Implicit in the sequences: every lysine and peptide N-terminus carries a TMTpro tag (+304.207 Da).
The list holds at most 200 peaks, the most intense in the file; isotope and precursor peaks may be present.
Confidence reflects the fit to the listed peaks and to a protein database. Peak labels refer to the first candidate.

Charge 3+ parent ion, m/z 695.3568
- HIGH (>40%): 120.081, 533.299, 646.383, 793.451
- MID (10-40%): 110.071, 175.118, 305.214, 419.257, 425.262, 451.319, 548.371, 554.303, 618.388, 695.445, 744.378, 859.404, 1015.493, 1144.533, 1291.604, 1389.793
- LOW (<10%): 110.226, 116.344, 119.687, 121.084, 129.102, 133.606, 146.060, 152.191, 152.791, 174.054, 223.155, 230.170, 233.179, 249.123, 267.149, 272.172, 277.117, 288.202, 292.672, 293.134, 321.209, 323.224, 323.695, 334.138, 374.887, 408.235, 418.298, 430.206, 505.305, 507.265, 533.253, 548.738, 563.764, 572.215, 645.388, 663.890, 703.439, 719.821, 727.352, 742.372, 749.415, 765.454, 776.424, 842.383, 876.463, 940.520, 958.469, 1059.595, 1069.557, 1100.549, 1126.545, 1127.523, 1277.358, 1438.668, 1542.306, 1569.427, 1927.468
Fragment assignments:
* 110.071 = immonium H
* 120.081 = immonium F
* 121.084 = immonium F iso1
* 175.118 = y(1)
* 249.123 = internal FE-CO
* 277.117 = internal FE
* 288.202 = y(2)
* 305.214 = cleaved tag
* 334.138 = internal FEG
* 408.235 = y(3)-NH3
* 419.257 = b(1)
* 425.262 = y(3)
* 430.206 = y(6)²⁺
* 505.305 = a(2)
* 533.299 = b(2)
* 554.303 = y(4)
* 563.764 = y(9)-H2O²⁺
* 618.388 = a(3)
* 646.383 = b(3)
* 727.352 = y(5)-NH3
* 744.378 = y(5)
* 765.454 = a(4)
* 776.424 = b(4)-NH3
* 793.451 = b(4)
* 842.383 = y(6)-NH3
* 859.404 = y(6)
* 940.520 = b(5)
* 958.469 = y(7)
* 1015.493 = y(8)
* 1069.557 = b(6)
* 1144.533 = y(9)
* 1291.604 = y(10)
* 1438.668 = y(11)
Top hit: NNLFFEGVDW(kyn)EHIR
Confidence: 90%
Other possibilities: n/a
Mods: oxidation to kynurenine on W10 | Formula: C89[13C]7H139N23[15N]2O27 | Calculated mass: 2083.0448 Da | Explained intensity: 76% | Cleavages seen: 13 of 13 | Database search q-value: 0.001 | Species: Mus musculus | Precursor neutral mass: 2083.049 Da

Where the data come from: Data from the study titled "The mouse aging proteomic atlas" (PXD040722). Material from Mus musculus was analysed. Protease used: trypsin. These spectra were measured on Orbitrap Fusion Lumos.